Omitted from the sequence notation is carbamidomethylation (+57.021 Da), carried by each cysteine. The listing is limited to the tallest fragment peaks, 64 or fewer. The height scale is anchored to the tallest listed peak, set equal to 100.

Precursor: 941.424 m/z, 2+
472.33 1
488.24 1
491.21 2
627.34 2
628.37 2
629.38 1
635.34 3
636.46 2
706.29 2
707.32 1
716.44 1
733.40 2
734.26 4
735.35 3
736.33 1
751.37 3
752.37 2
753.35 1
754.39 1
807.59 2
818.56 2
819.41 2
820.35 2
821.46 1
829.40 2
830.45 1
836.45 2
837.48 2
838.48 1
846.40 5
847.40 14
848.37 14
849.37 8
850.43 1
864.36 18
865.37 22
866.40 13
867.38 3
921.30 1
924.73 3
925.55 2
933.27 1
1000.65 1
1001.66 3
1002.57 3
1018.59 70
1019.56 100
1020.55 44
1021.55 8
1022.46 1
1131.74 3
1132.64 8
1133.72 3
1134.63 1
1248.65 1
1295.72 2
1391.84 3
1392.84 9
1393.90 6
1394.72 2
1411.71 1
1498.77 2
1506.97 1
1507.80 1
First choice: no peptide assigned
Precursor neutral mass: 1880.833 Da

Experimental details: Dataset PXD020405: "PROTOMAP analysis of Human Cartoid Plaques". Sample source (organism): Homo sapiens. Experimental condition: material: carotid atherosclerotic plaque tissue; clinical group: carotid atherosclerosis; method: SDS-PAGE in-gel tryptic digest, label-free LC-MS/MS; fraction: gel band 3. The digest was prepared with trypsin. The fragmentation method was CID. Expect fragment mass errors of up to 0.5 m/z.